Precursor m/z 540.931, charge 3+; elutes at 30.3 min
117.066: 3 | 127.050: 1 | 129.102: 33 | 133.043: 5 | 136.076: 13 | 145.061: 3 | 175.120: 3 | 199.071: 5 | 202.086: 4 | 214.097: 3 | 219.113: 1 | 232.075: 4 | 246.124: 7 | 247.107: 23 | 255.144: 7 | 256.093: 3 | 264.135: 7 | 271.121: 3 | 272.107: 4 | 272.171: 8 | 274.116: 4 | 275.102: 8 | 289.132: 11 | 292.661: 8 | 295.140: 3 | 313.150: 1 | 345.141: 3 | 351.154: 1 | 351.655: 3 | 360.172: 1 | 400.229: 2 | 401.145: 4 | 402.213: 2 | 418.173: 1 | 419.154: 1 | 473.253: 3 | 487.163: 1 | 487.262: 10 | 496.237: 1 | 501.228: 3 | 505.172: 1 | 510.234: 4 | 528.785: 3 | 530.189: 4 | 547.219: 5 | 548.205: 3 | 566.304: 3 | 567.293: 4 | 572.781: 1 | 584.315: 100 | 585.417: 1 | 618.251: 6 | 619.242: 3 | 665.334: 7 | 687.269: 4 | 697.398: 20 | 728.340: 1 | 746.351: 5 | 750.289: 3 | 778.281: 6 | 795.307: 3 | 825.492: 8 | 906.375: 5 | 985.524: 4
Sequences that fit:
- QYGSEAC[Carbamidomethyl]KLPSQPR, firm
Calculated mass: 1619.7726 Da
Backbone bonds with an ion: 10 of 13
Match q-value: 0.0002
From protein: Actin-interacting protein 1 (DPMN_067176, A0A9D4BL51)
Organism: Dreissena polymorpha
Precursor neutral mass: 1619.771 Da
Order not shown by the fragments: Q1-Y2, G3-E5
What each peak is:
117.066: 3 [internal-GS-CO] | 127.050: 1 [internal-GS-H2O] | 129.102: 33 [none] | 133.043: 5 [immonium C(cam)] | 136.076: 13 [immonium Y] | 145.061: 3 [internal-GS] | 175.120: 3 [y1] | 199.071: 5 [none] | 202.086: 4 [none] | 214.097: 3 [none] | 219.113: 1 [none] | 232.075: 4 [internal-AC[Carbamidomethyl]] | 246.124: 7 [none] | 247.107: 23 [none] | 255.144: 7 [y2-NH3] | 256.093: 3 [none] | 264.135: 7 [a2] | 271.121: 3 [none] | 272.107: 4 [none] | 272.171: 8 [y2] | 274.116: 4 [b2-H2O] | 275.102: 8 [b2-NH3] | 289.132: 11 [internal-C[Carbamidomethyl]K] | 292.661: 8 [y5++] | 295.140: 3 [internal-PSQ-H2O] | 313.150: 1 [internal-PSQ] | 345.141: 3 [internal-GSEA] | 351.154: 1 [none] | 351.655: 3 [none] | 360.172: 1 [internal-AC[Carbamidomethyl]K] | 400.229: 2 [y3] | 401.145: 4 [none] | 402.213: 2 [internal-C[Carbamidomethyl]KL] | 418.173: 1 [b4-H2O] | 419.154: 1 [b4-NH3] | 473.253: 3 [internal-AC[Carbamidomethyl]KL] | 487.163: 1 [none] | 487.262: 10 [y4] | 496.237: 1 [none] | 501.228: 3 [none] | 505.172: 1 [none] | 510.234: 4 [b9-H2O++] | 528.785: 3 [y9++] | 530.189: 4 [none] | 547.219: 5 [b5-H2O] | 548.205: 3 [none] | 566.304: 3 [y5-H2O] | 567.293: 4 [y5-NH3] | 572.781: 1 [none] | 584.315: 100 [y5] | 585.417: 1 [none] | 618.251: 6 [b6-H2O] | 619.242: 3 [none] | 665.334: 7 [y12++] | 687.269: 4 [none] | 697.398: 20 [y6] | 728.340: 1 [none] | 746.351: 5 [none] | 750.289: 3 [none] | 778.281: 6 [b7-H2O] | 795.307: 3 [none] | 825.492: 8 [y7] | 906.375: 5 [b8-H2O] | 985.524: 4 [y8]

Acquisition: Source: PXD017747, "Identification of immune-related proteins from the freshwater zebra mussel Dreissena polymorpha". The sample derives from Dreissena polymorpha. The proteins were cleaved with trypsin. What were the spectra measured on? Q Exactive HF.